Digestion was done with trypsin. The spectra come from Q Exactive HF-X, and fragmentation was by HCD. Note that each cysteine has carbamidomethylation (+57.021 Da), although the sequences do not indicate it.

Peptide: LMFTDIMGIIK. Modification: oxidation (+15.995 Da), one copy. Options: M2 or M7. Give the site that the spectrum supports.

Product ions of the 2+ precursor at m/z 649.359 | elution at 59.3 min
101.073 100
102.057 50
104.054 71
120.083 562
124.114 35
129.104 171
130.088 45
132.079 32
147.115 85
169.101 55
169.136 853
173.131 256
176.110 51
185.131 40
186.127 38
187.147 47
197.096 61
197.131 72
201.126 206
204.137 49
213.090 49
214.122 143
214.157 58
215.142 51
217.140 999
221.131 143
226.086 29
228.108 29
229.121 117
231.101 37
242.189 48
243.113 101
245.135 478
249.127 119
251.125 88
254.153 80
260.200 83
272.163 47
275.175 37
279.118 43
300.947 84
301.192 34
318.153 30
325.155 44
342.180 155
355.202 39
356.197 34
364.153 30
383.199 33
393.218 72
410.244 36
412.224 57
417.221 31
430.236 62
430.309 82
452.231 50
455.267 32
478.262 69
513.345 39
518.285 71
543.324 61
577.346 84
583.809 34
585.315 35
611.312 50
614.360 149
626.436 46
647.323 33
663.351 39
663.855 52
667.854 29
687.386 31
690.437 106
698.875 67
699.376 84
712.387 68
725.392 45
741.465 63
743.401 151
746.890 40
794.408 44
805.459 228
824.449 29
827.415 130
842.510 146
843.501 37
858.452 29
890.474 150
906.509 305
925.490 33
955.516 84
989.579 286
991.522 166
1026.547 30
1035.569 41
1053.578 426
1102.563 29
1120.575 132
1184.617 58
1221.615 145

The assignment to M7 agrees with b2 at 245.135, y8 at 906.509 and y9 at 1053.578, while the assignment to M2 does not. The modification resides on M7; written in full, LMFTDIM[Oxidation]GIIK.

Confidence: very high
What each peak is: {"217.140": "a2", "120.083": "F immonium", "245.135": "b2", "1053.578": "y9", "906.509": "y8", "989.579": "y9-CH4SO", "805.459": "y7", "129.104": "y1-H2O", "842.510": "y8-CH4SO", "690.437": "y6", "147.115": "y1", "577.346": "y5", "260.200": "y2", "430.309": "y4", "104.054": "M immonium", "518.285": "y9-H2O^2", "741.465": "y7-CH4SO", "1184.617": "y10", "242.189": "y2-H2O", "626.436": "y6-CH4SO", "130.088": "y1-NH3", "1035.569": "y9-H2O", "513.345": "y5-CH4SO", "583.809": "y10-H2O^2", "318.153": "int(IM[Oxidation]G)", "364.153": "int(FTD)"}